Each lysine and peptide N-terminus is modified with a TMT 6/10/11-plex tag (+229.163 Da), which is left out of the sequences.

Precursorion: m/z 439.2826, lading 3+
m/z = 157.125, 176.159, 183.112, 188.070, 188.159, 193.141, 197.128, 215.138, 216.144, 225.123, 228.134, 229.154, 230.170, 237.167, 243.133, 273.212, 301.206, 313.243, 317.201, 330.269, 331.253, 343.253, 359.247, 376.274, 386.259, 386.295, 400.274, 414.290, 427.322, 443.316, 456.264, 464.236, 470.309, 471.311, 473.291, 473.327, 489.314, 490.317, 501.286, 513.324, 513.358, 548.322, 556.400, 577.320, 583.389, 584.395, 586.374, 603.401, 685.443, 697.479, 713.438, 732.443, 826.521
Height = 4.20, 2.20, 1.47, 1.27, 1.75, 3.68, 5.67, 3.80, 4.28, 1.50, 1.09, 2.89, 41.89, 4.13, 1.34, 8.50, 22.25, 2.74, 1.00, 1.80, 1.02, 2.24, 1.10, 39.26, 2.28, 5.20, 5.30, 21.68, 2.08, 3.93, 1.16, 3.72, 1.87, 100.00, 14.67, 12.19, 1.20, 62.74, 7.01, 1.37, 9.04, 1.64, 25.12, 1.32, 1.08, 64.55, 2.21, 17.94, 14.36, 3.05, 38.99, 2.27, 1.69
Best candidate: ALGLELNK (99%)
Mods: only the fixed ones | Molecular formula: C54[13C]8H108N12[15N]2O16 | Measured neutral mass: 1314.826 Da | Stretches of unproven order: none
Matched peaks: {"int. LE-CO": 215.138, "int. LE-H2O": 225.123, "int. LN": 228.134, "tag ion": 230.170, "int. LE": 243.133, "a1": 273.212, "b1": 301.206, "y1-NH3": 359.247, "y1": 376.274, "a2": 386.295, "b2": 414.290, "a3": 443.316, "b3": 471.311, "y2-NH3": 473.291, "y2": 490.317, "a4": 556.400, "b4": 584.395, "y3-NH3": 586.374, "y3": 603.401, "a5": 685.443, "b5": 713.438, "y4": 732.443, "b6": 826.521}

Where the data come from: The biological source of the sample is Drosophila melanogaster. Recorded for this sample: run type: fraction series; strain: w1118; material: thorax (skeletal muscle), male; mixed conditions: age 1 week and 8 weeks; fraction: 3. Peptides were generated by digestion with trypsin. MS2 spectra: HCD, acquired on Orbitrap Fusion.